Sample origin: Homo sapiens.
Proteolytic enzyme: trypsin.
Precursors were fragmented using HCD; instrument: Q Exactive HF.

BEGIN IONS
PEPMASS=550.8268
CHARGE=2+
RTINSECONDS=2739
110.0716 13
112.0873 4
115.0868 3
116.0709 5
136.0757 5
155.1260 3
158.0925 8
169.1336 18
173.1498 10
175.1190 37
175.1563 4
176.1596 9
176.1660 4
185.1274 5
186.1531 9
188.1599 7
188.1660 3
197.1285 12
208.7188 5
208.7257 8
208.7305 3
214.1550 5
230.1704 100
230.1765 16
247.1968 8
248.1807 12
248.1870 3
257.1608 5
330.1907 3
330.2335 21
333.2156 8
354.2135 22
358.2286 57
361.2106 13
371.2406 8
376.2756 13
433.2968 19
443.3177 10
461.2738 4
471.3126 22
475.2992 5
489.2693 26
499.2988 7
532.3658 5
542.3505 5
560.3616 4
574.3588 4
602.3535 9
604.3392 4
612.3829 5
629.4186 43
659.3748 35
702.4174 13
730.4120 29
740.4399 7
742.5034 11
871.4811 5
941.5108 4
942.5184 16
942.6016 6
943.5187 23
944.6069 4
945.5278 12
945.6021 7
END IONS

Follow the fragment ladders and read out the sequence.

Precursor: m/z 550.8268; charge: 2+; neutral mass: 1099.639 Da.

Reading from the C-terminal end, the y series starts at water plus a proton (19.018):
y1 175.1190: +156.1012 = R
y3 371.2406: +196.1216 = a gap, perhaps P + V
y? 499.2988: +128.0582 = a gap, perhaps Q, or A + G
y? 612.3829: +113.0841 = L/I
y? 740.4399: +128.0570 = Q
Remainder from the last y ion to MH+: 360.21 = M with the terminal +229.16

Stepping through the b ions from the N-terminus, beginning from a proton (1.007):
b1 361.2106: +360.2033 = M with the terminal +229.16
b2 489.2693: +128.0587 = Q
b3 602.3535: +113.0842 = L/I
b4 659.3748: +57.0213 = G
b5 730.4120: +71.0372 = A
The whole peptide (MH+ - H2O) lies 352.22 above the last b ion, matching a gap of unknown composition

From these steps alone: (+229.16)-MQLGA[196.1216 Da]R. I and L are not distinguished.

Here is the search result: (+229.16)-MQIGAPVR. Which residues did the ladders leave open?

- PV: calculated 196.121, observed 196.1216
Total: 1099.637 Da calculated, 1099.639 Da from the precursor.

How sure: 0.99
Annotation: 175.1190 y1+; 371.2406 y3+; 499.2988 y5+; 612.3829 y6+; 740.4399 y7+; 361.2106 b1+; 489.2693 b2+; 602.3535 b3+; 659.3748 b4+; 730.4120 b5+; 158.0925 y1-NH3+; 257.1608 y2-NH3+; 354.2135 y3-NH3+; 333.2156 a1+; 461.2738 a2+; 574.3588 a3+; 702.4174 a5+; 112.0873 Imm-R-NH3; 230.1704 cleaved tag